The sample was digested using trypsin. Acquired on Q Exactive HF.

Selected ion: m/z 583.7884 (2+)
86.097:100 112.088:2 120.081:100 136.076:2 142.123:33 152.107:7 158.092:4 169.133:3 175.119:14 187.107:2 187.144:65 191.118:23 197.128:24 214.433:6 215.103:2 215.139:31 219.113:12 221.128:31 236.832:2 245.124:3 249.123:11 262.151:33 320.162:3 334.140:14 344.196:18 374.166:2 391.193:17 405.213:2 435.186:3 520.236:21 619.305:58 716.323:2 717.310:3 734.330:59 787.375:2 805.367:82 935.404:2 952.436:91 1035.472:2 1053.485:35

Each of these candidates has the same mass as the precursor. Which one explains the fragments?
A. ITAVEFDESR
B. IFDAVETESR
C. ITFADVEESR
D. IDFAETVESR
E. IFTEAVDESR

C - ITFADVEESR. Matched b and y ions per candidate: 6 for A, 4 for B, 10 for C, 4 for D and 5 for E.

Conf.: 99%
Peak assignments: imm(L/I) = 86.097 | imm(R-NH3) = 112.088 | imm(F) = 120.081 | y1-NH3 = 158.092 | y1 = 175.119 | DV-CO internal = 187.107 | a2 = 187.144 | FA-CO internal = 191.118 | b2-H2O = 197.128 | DV internal = 215.103 | b2 = 215.139 | FA internal = 219.113 | TF-CO internal = 221.128 | y2-NH3 = 245.124 | TF internal = 249.123 | y2 = 262.151 | TFA internal = 320.162 | FAD internal = 334.140 | b3-H2O = 344.196 | y3-NH3 = 374.166 | y3 = 391.193 | TFAD internal = 435.186 | y4 = 520.236 | y5 = 619.305 | y6-H2O = 716.323 | y6-NH3 = 717.310 | y6 = 734.330 | y7 = 805.367 | y8-NH3 = 935.404 | y8 = 952.436 | y9-H2O = 1035.472 | y9 = 1053.485